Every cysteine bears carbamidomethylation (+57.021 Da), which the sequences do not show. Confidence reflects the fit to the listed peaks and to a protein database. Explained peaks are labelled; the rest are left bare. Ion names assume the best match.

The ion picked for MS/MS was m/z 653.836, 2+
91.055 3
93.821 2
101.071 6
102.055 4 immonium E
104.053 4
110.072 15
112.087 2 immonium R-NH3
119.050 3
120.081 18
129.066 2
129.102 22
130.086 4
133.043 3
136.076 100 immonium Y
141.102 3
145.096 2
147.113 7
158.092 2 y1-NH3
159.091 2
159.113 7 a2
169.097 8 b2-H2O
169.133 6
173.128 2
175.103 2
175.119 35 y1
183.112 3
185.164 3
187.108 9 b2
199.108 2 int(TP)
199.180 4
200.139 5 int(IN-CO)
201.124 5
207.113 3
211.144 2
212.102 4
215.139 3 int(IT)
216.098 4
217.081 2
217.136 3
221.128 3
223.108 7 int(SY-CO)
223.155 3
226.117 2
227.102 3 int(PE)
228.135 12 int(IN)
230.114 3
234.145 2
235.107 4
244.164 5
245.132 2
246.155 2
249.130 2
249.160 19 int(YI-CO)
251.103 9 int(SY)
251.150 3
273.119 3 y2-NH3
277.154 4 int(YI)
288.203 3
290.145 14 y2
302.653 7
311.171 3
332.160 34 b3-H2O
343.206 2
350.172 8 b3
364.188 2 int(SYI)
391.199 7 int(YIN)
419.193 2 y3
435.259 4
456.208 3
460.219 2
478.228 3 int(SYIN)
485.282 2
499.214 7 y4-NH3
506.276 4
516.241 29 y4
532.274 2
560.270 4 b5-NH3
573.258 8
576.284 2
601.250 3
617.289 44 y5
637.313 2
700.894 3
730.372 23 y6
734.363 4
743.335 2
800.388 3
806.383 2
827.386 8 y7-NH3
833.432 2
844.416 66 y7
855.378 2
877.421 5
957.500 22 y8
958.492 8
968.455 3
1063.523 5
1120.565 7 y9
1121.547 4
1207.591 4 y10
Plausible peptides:
  VSYINITPEDR (confidence 99%)
Mods: none
Calculated mass: 1305.6565 Da
Share of listed intensity explained: 66%
Bond coverage: 10 of 10
Protein: Neurogenic locus notch protein (EmuJ_000343000, A0A068XZS4)
Protein positions: 2799-2809
Observed mass: 1305.657 Da

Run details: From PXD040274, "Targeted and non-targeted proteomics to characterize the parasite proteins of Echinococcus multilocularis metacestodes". Sample origin: Echinococcus multilocularis. Experimental condition: material: metacestode vesicle tissue; method: nanoLC C18, Q Exactive, data-dependent label-free. Protease used: trypsin. Fragmented by HCD.